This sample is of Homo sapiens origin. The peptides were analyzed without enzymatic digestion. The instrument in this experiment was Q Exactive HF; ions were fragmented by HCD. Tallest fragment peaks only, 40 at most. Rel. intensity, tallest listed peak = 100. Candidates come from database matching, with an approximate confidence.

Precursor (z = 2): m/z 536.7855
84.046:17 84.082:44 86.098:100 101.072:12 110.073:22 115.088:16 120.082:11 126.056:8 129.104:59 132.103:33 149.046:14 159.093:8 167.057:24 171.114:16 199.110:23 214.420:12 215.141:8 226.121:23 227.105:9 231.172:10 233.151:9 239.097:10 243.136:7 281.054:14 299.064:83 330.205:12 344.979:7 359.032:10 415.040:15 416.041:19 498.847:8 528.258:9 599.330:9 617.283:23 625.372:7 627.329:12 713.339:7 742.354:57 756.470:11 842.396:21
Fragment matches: y1 +L 132.103, y2 +V 231.172, b5 617.283, b7 +PQ 842.396, p-NH3++ 528.258, imm(E-H2O) 84.046, imm(K-NH3) 84.082, imm(L/I) 86.098, imm(Q) 101.072
Top hit: KEETEPQVL - probable, 90%
Elemental formula: C46H77N11O18; Calculated mass: 1071.5448 Da; Mass error: +10.8 ppm; Matched intensity: 33%; Cleavages seen: 3 of 8; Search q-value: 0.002; Protein: tRNA (guanine(6)-N(2))-methyltransferase THUMP3 (THUMPD3, Q9BV44); Protein's organism: Homo sapiens